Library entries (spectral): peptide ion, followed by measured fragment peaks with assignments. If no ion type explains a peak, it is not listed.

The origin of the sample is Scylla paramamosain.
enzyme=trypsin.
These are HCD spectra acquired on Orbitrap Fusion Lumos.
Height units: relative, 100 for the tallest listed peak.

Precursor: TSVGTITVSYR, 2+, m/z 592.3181
136.076 : 36 immonium Y
158.092 : 10 y1-NH3+
161.092 : 24 a2+
171.076 : 13 b2-H2O+
175.119 : 35 y1+
189.087 : 28 b2+
240.134 : 11 internal-VGT-H2O
258.145 : 12 internal-VGT
270.145 : 12 b3-H2O+
321.155 : 11 y2-NH3+
408.188 : 11 y3-NH3+
425.214 : 14 y3+
524.279 : 14 y4+
625.330 : 60 y5+
738.414 : 32 y6+
839.461 : 19 y7+
878.470 : 21 y8-H2O+
896.482 : 100 y8+
995.551 : 29 y9+
ID confidence: 99%

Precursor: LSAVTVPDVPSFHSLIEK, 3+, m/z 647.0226
110.071 : 17 immonium H
120.081 : 11 immonium F
129.102 : 9 y1-H2O+
130.086 : 5 y1-NH3+
143.118 : 13 internal-AV-CO
147.113 : 7 y1+
159.076 : 8 internal-SA
171.113 : 10 internal-AV
173.128 : 41 a2+
183.113 : 53 b2-H2O+
185.092 : 21 internal-PS
201.123 : 27 b2+
213.087 : 100 internal-PD
225.098 : 6 internal-HS
254.150 : 60 b3-H2O+
258.145 : 14 y2-H2O+
272.161 : 20 b3+
276.156 : 7 y2+
284.160 : 9 internal-VPS
312.155 : 27 internal-VPD
338.182 : 4 internal-HSL
355.197 : 4 y6-NH3++
359.192 : 5 internal-SAVT
389.239 : 4 y3+
451.266 : 5 internal-HSLI
454.266 : 4 b5-H2O+
469.219 : 10 internal-PSFH
502.323 : 4 y4+
529.287 : 12 y9++
556.251 : 10 internal-PSFHS
589.355 : 11 y5+
669.335 : 16 internal-PSFHSL
726.414 : 13 y6+
873.483 : 5 y7+
960.515 : 8 y8+
1039.557 : 6 y9-H2O+
1057.568 : 44 y9+
1156.636 : 6 y10+
1368.717 : 9 y12+
1369.719 : 9 y12+ isotope
ID confidence: 99%

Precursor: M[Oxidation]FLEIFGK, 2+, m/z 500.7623
102.055 : 11 immonium E
120.081 : 100 immonium F
129.102 : 51 y1-H2O+
130.086 : 21 y1-NH3+
147.113 : 26 y1+
186.123 : 15 y2-H2O+
187.107 : 12 y2-NH3+
204.134 : 59 y2+
231.113 : 9 b2-CH4SO+
267.116 : 48 a2+
344.196 : 13 b3-CH4SO+
351.203 : 65 y3+
390.202 : 13 internal-FLE
408.195 : 8 b3+
464.286 : 18 y4+
473.239 : 14 b4-CH4SO+
575.320 : 12 y5-H2O+
593.328 : 15 y5+
706.412 : 14 y6+
ID confidence: 99%

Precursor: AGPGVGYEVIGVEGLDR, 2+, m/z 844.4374
101.071 : 8 a2+
127.087 : 17 internal-GP-CO
129.102 : 12 internal-GV-CO
136.076 : 25 immonium Y
155.082 : 56 internal-GP
157.097 : 9 internal-GV
158.092 : 10 y1-NH3+
175.119 : 70 y1+
193.097 : 12 internal-GY-CO
201.123 : 8 internal-EV-CO
212.103 : 23 internal-GPG
221.092 : 19 internal-GY
226.119 : 9 b3+
229.118 : 8 internal-EV
254.150 : 17 internal-PGV
255.145 : 15 a4+
273.119 : 13 y2-NH3+
283.140 : 30 b4+
286.140 : 8 internal-GVE
290.146 : 6 y2+
293.113 : 9 internal-YE
311.171 : 12 internal-GPGV
332.124 : 7 internal-GYE-H2O
350.135 : 20 internal-GYE
443.225 : 9 y4-NH3+
449.203 : 12 internal-VGYE
460.251 : 42 y4+
572.266 : 6 y5-NH3+
589.294 : 12 y5+
603.278 : 9 internal-PGVGYE
688.360 : 7 y6+
728.357 : 7 y7-NH3+
745.383 : 48 y7+
858.468 : 40 y8+
957.536 : 42 y9+
1068.569 : 7 y10-H2O+
1086.579 : 37 y10+
1249.643 : 25 y11+
1306.664 : 100 y12+
1405.733 : 12 y13+
1462.754 : 17 y14+
ID confidence: 99%

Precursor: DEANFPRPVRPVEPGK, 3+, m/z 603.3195
102.055 : 33 immonium E
120.081 : 30 immonium F
129.102 : 61 y1-H2O+
130.086 : 42 y1-NH3+
147.113 : 56 y1+
204.134 : 30 y2+
217.082 : 100 a2+
245.077 : 82 b2+
284.124 : 33 internal-EPG
301.187 : 65 y3+
616.367 : 27 y11++
689.901 : 17 y12++
746.921 : 57 y13++
754.386 : 46 b13++
773.931 : 20 y14-NH3++
978.571 : 30 y9+
ID confidence: 99%

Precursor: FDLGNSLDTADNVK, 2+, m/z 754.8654
120.081 : 100 immonium F
129.102 : 21 y1-H2O+
130.086 : 11 y1-NH3+
143.118 : 12 internal-LG-CO
147.113 : 18 y1+
171.113 : 9 internal-LG
172.071 : 6 internal-GN
173.092 : 6 internal-TA
173.128 : 6 internal-SL-CO
183.113 : 5 internal-SL-H2O
186.124 : 9 internal-NV-CO
201.123 : 29 internal-SL
202.082 : 9 internal-NS
214.119 : 6 internal-NV
217.082 : 9 internal-DT
229.118 : 15 internal-DL
230.077 : 14 internal-DN
235.108 : 44 a2+
241.093 : 9 internal-GNS-H2O
246.181 : 14 y2+
259.103 : 11 internal-GNS
263.103 : 52 b2+
270.109 : 8 internal-DTA-H2O
285.156 : 5 internal-LGN
286.140 : 7 internal-DLG
288.119 : 9 internal-DTA
301.114 : 12 internal-ADN
316.151 : 5 internal-SLD
343.196 : 9 y3-NH3+
360.224 : 25 y3+
372.188 : 9 internal-LGNS
400.183 : 5 internal-DLGN
402.162 : 7 internal-TADN
403.146 : 7 internal-DTAD
458.223 : 8 y4-NH3+
475.251 : 22 y4+
546.288 : 19 y5+
647.335 : 26 y6+
762.362 : 34 y7+
875.447 : 15 y8+
962.478 : 13 y9+
1076.520 : 5 y10+
1133.543 : 13 y11+
ID confidence: 99%